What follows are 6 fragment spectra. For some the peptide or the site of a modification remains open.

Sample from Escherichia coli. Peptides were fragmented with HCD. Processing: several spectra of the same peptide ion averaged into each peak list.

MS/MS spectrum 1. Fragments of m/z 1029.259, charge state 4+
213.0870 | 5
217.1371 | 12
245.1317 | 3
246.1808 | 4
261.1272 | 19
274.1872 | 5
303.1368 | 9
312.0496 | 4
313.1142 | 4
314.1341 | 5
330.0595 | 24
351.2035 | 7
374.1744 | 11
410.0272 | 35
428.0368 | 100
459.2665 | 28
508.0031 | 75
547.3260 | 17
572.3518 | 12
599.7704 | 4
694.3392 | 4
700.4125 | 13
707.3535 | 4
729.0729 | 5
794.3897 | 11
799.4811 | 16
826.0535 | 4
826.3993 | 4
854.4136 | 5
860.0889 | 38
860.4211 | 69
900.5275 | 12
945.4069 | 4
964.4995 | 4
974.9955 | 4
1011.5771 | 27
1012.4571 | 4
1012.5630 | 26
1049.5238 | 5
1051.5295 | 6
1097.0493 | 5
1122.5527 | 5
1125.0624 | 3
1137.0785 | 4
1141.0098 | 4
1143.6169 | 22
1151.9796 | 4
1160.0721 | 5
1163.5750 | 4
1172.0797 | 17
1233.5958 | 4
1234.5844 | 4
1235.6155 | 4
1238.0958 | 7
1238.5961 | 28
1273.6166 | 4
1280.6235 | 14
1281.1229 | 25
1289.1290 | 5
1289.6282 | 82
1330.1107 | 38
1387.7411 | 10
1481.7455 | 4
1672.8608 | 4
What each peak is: 213.0870 is b2-H2O; 274.1872 is y2; 314.1341 is b3-H2O; 459.2665 is y4; 572.3518 is y5; 700.4125 is y6; 799.4811 is y7; 900.5275 is y8; 1143.6169 is y10
Likeliest peptide: ETTPTTVN[Deamidated]GGTVHFKGEVVNAAC[Carbamidomethyl]AVDAGSVDQTVQLGQVR [very low]; alternatively ETTPTTVNGGTVHFKGEVVN[Deamidated]AAC[Carbamidomethyl]AVDAGSVDQTVQLGQVR [very low]
These differ only in where the modification sits.

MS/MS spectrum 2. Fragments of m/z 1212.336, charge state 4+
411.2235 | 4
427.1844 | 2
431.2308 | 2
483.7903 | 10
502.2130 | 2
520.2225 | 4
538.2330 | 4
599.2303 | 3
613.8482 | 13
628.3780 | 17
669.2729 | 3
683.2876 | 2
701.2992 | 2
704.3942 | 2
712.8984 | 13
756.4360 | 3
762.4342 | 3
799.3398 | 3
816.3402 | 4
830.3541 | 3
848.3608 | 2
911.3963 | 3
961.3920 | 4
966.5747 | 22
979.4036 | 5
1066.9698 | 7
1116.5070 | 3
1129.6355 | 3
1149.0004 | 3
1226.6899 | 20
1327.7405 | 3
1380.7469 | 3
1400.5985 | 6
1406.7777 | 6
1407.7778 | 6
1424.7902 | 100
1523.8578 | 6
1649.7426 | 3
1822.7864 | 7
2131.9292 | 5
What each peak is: 411.2235 is PVDV internal; 427.1844 is DPVD internal; 483.7903 is y9++; 520.2225 is b5-H2O; 538.2330 is b5; 613.8482 is y11++; 628.3780 is y6; 669.2729 is b6; 712.8984 is y13++; 756.4360 is y7; 762.4342 is y14++; 816.3402 is b7; 961.3920 is b8-H2O; 966.5747 is y9; 979.4036 is b8; 1129.6355 is y10; 1226.6899 is y11; 1327.7405 is y12; 1400.5985 is b24++; 1406.7777 is y13-H2O; 1407.7778 is y13-H2O iso1; 1424.7902 is y13; 1523.8578 is y14
Likeliest peptide: FMSTAMFYPC[Carbamidomethyl]N[Deamidated]YGYINHTLSLDGDPVDVLVPTPYPLQPGSVIR [low]; alternatively FMSTAMFYPC[Carbamidomethyl]NYGYIN[Deamidated]HTLSLDGDPVDVLVPTPYPLQPGSVIR [low]
These differ only in where the modification sits.

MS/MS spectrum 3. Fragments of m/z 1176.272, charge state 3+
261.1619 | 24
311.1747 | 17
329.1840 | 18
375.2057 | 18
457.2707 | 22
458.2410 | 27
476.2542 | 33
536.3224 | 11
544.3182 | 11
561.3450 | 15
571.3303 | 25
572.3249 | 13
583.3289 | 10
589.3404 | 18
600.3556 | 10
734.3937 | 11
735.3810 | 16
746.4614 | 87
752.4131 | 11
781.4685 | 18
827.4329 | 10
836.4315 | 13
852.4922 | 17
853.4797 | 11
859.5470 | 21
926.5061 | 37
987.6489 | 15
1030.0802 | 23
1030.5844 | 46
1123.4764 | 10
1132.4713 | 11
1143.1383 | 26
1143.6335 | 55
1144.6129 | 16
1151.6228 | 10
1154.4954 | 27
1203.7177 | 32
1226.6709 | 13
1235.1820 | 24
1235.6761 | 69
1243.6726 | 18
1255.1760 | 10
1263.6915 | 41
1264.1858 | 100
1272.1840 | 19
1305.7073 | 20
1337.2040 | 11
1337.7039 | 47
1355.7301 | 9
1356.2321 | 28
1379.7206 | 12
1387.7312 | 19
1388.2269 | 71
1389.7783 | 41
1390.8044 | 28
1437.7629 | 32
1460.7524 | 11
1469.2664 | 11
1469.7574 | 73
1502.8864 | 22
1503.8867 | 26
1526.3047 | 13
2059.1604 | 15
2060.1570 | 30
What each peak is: 261.1619 is b2; 311.1747 is LNT-H2O internal; 329.1840 is LNT internal; 375.2057 is b3; 458.2410 is b4-H2O; 476.2542 is b4; 536.3224 is y4; 561.3450 is a5; 571.3303 is b5-H2O; 572.3249 is b5-NH3; 589.3404 is b5; 600.3556 is PLNFK internal; 734.3937 is b6-H2O; 735.3810 is b6-NH3; 746.4614 is y6; 752.4131 is b6; 836.4315 is b7-NH3; 859.5470 is y7; 987.6489 is y8; 1030.5844 is y17++; 1143.6335 is y19++; 1203.7177 is y10; 1226.6709 is y21-H2O++; 1235.6761 is y21++; 1255.1760 is y22-H2O++; 1264.1858 is y22++; 1305.7073 is y23-CH4SO++; 1337.7039 is y23++; 1356.2321 is y24-CH4SO++; 1379.7206 is y24-NH3++; 1388.2269 is y24++; 1389.7783 is y11; 1390.8044 is y11 iso1; 1437.7629 is y25-CH4SO++; 1460.7524 is y25-H2O++; 1469.7574 is y25++; 1502.8864 is y12; 1503.8867 is y12 iso1; 1526.3047 is y26++; 2060.1570 is y17
Likeliest peptide: FLNTLYTM[Oxidation]GPSPEPN[Deamidated]MTILWSEKLPLNFKK [high]

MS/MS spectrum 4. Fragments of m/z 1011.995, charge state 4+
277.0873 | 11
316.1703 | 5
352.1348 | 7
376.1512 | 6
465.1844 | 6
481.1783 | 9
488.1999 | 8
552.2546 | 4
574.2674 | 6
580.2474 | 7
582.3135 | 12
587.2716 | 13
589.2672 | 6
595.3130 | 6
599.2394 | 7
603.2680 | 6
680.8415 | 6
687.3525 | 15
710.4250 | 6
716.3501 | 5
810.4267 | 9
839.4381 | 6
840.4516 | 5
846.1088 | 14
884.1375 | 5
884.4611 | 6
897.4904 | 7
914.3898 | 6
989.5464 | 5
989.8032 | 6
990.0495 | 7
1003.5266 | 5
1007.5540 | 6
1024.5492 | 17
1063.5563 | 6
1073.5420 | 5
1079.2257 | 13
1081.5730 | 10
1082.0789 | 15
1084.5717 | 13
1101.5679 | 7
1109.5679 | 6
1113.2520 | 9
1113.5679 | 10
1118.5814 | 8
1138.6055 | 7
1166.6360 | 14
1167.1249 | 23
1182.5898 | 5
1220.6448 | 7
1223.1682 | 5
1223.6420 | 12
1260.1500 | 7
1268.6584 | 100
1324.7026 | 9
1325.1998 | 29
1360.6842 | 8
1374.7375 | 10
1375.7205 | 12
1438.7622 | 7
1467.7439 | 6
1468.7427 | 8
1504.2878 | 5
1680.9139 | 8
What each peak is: 277.0873 is M[Oxidation]E internal; 352.1348 is b3; 376.1512 is M[Oxidation]EV internal; 481.1783 is b4; 488.1999 is PMMQ internal; 552.2546 is a5; 580.2474 is b5; 582.3135 is y4; 587.2716 is PMMQV internal; 680.8415 is y11++; 810.4267 is y6; 846.1088 is y23+++; 1109.5679 is y9; 1118.5814 is y19-H2O++; 1223.6420 is y10; 1260.1500 is y23-NH3++; 1268.6584 is y23++; 1325.1998 is y24++; 1360.6842 is y11; 1374.7375 is y25++; 1438.7622 is y26++; 1468.7427 is b27++; 1504.2878 is y27++
Likeliest peptide: GFM[Oxidation]EVETPMMQVIPGGAAARPFITHHNALDLDMYLR [fairly high]

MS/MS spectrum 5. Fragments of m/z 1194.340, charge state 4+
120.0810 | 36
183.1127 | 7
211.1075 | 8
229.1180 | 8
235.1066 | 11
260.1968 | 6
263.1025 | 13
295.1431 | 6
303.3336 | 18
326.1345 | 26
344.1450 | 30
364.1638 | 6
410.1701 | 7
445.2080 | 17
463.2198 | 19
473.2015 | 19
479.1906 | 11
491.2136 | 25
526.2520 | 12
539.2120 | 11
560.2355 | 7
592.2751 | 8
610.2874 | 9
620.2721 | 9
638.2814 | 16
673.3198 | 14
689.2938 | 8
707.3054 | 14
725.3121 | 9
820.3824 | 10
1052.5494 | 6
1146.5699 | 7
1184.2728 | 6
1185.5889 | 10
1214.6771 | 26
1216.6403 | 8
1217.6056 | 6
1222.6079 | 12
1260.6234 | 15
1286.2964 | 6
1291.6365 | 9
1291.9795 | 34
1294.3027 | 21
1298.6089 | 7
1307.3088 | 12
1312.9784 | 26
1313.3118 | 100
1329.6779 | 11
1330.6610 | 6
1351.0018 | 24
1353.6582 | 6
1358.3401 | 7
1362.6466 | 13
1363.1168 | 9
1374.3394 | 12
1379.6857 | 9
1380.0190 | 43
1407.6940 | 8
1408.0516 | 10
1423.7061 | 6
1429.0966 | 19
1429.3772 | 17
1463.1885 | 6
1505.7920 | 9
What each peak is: 120.0810 is immonium F; 211.1075 is b2-H2O; 229.1180 is b2; 260.1968 is y2; 326.1345 is b3-H2O; 344.1450 is b3; 410.1701 is DFF internal; 463.2198 is a4; 473.2015 is b4-H2O; 491.2136 is b4; 610.2874 is a5; 620.2721 is b5-H2O; 638.2814 is b5; 707.3054 is b6-H2O; 725.3121 is b6; 820.3824 is b7-H2O; 1214.6771 is y11; 1312.9784 is y35+++; 1313.3118 is y35+++ iso1; 1330.6610 is y23++; 1379.6857 is y37+++; 1380.0190 is y37+++ iso1; 1505.7920 is y13
Likeliest peptide: EVDFFSIGTNDLTQYTLAVDRGNDM[Oxidation]ISHLYQPM[Oxidation]SPSVLNLIK [low]

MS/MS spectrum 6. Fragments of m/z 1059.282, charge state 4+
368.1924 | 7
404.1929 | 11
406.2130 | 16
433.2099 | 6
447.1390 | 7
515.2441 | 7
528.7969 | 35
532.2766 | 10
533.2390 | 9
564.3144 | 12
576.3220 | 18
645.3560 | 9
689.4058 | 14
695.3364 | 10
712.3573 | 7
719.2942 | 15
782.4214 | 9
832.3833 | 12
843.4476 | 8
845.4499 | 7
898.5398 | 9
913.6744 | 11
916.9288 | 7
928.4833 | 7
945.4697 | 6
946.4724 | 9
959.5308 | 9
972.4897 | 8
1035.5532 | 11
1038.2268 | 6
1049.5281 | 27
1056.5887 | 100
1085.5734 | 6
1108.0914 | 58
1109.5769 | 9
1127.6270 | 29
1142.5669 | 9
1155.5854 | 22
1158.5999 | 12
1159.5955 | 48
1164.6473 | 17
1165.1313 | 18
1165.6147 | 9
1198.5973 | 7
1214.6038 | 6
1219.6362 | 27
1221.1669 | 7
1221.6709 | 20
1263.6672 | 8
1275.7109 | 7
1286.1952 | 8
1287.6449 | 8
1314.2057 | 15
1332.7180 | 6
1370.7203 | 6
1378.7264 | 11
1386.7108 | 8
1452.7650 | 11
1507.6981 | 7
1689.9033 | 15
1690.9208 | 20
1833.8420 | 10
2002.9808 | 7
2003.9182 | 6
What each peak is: 368.1924 is PGNV internal; 406.2130 is y3; 433.2099 is b4; 447.1390 is ESDD internal; 528.7969 is y10++; 532.2766 is b5; 564.3144 is y11++; 576.3220 is y5; 645.3560 is b6; 689.4058 is y6; 845.4499 is b8; 928.4833 is b9-H2O; 946.4724 is b9; 959.5308 is y9; 1056.5887 is y10; 1127.6270 is y11; 1142.5669 is b11-NH3; 1158.5999 is b22++; 1159.5955 is b11
Likeliest peptide: FGVEVIAETNVPLDPN[Deamidated]VHQAIAM[Oxidation]VESDDVAPGNVLGIMQK [medium]; alternatively FGVEVIAETN[Deamidated]VPLDPNVHQAIAM[Oxidation]VESDDVAPGNVLGIMQK [very low]
These differ only in where the modification sits.